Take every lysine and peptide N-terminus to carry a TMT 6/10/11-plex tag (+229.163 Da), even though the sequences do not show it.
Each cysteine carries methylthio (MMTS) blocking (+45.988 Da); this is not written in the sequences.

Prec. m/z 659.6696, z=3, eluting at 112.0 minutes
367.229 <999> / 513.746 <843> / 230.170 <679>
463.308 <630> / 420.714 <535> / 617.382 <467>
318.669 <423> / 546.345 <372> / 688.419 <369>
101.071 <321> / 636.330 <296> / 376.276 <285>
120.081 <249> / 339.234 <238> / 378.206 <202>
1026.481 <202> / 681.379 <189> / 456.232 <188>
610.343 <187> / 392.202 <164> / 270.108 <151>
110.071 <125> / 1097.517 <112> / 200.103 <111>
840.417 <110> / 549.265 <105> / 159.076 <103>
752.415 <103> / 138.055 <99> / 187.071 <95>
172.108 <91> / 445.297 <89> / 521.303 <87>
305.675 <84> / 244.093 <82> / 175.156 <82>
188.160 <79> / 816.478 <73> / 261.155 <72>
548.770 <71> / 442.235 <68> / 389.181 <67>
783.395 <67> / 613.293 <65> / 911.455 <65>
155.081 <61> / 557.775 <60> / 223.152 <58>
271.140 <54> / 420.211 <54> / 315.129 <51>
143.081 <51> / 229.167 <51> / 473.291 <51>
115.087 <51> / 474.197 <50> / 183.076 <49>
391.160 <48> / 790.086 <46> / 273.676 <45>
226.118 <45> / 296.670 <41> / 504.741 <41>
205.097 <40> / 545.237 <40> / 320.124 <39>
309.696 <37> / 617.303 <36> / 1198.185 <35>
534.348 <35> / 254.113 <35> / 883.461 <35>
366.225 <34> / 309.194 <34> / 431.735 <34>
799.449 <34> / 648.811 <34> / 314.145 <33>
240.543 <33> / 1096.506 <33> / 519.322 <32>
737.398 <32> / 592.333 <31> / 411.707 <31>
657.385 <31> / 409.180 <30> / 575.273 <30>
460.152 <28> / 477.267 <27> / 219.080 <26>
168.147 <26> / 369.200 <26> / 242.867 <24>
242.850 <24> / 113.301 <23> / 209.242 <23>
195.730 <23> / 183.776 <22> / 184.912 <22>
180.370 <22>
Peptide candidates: {"HPGDFGADAQAAM(ox)SK": 0.99}
Elemental formula: C79[13C]8H135N21[15N]2O27S | Theoretical neutral mass: 1975.9828 Da | Precursor mass error: +2.1 ppm | Share of listed intensity explained: 85% | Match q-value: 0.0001 | Protein's organism: Oryctolagus cuniculus | Measured neutral mass: 1975.987 Da
Fragment matches:
mz,ion
101.071,immonium Q
110.071,immonium H
115.087,AA-CO internal
120.081,immonium F
143.081,AA internal
155.081,PG internal
159.076,AD-CO internal
172.108,AQ-CO internal
187.071,AD internal
200.103,AQ internal
205.097,FG internal
219.080,AM(ox) internal
223.152,y2-H2O²⁺
230.170,cleaved tag
244.093,GAD internal
261.155,b3²⁺
270.108,PGD internal
271.140,AQA internal
273.676,y3-CH4SO²⁺
296.670,y3-H2O²⁺
305.675,y3²⁺
315.129,DAQ internal
318.669,b4²⁺
320.124,GDF internal
339.234,a1
367.229,b1
376.276,y1
391.160,DFGA internal
392.202,b5²⁺
411.707,b6-H2O²⁺
420.714,b6²⁺
431.735,y6-H2O²⁺
445.297,y2-H2O
456.232,b7²⁺
463.308,y2
474.197,PGDFG internal
504.741,b8-H2O²⁺
513.746,b8²⁺
521.303,b3
545.237,PGDFGA internal
546.345,y3-CH4SO
549.265,b9²⁺
592.333,y3-H2O
610.343,y3
613.293,b10²⁺
617.382,y4-CH4SO
636.330,b4
648.811,b11²⁺
681.379,y4
688.419,y5-CH4SO
752.415,y5
783.395,b5
816.478,y6-CH4SO
840.417,b6
883.461,a7
911.455,b7
1026.481,b8
1097.517,b9

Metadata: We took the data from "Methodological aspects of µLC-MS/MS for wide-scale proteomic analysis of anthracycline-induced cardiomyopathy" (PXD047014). The sample originates from Oryctolagus cuniculus. Sample details: strain: New Zealand White; material: left ventricular myocardium; tmt channels: daunorubicin-treated and saline control, 3 animals each. Proteins were cut into peptides with trypsin. Spectra were acquired by HCD fragmentation; the instrument was Q Exactive.